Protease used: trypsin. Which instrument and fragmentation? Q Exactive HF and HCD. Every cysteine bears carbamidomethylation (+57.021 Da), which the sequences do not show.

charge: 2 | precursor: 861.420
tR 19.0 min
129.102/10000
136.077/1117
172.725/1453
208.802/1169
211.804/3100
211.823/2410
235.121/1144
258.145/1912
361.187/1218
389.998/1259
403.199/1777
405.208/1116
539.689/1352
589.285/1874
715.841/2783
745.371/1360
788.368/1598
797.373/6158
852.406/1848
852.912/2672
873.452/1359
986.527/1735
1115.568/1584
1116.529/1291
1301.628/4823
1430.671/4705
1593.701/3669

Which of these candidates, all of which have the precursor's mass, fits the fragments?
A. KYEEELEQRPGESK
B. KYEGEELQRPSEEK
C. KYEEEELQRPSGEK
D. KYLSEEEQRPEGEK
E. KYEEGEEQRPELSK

Selected: B, KYEGEELQRPSEEK.

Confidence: 0.99
Ions assigned: 589.285 (y5) | 873.452 (y7) | 986.527 (y8) | 1115.568 (y9) | 1301.628 (y11) | 1430.671 (y12) | 715.841 (y12++) | 797.373 (y13++) | 788.368 (b13++) | 129.102 (y1-H2O) | 258.145 (y2-H2O) | 403.199 (b3-H2O) | 1116.529 (b9-NH3) | 852.406 (precursor-H2O++) | 852.912 (precursor-NH3++) | 136.077 (imm. Y)